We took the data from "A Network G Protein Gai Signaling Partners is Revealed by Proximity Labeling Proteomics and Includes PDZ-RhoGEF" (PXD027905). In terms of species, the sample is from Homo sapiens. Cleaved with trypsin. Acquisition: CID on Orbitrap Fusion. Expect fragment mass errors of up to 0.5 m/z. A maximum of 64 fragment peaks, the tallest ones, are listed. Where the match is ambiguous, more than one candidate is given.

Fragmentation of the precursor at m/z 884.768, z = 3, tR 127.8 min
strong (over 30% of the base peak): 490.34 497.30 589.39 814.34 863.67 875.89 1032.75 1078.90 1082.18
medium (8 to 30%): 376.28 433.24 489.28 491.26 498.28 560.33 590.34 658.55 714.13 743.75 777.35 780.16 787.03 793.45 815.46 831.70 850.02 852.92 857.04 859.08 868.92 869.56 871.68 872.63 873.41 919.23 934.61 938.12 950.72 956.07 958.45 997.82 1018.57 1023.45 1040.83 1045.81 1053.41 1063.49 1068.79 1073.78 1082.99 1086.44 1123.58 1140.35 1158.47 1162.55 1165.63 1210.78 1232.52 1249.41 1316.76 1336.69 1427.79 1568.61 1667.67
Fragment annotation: y_1 = 376.28 | y_2 = 433.24 | y_3 = 490.34 | y_4 = 589.39 | y_6 = 777.35 | y_20²⁺ = 1078.90 | b_3 = 497.30 | b_6 = 814.34 | b_8 = 958.45 | b_10 = 1162.55 | b_12 = 1336.69 | b_16²⁺ = 857.04 | b_19²⁺ = 1032.75 | b_20²⁺ = 1082.18 | b_19-H2O²⁺ = 1023.45 | y_3+i = 491.26 | b_3+i = 498.28 | y_4+i = 590.34 | b_6+i = 815.46
Peptide call: (tmt)-GPIPGYGSGFSSGGM(ox)DYGMVGGK(tmt) - 0.50; or (tmt)-GPIPGYGSGFSSGGMDYGM(ox)VGGK(tmt) - 0.50
Organism: Homo sapiens | Precursor neutral mass: 2651.282 Da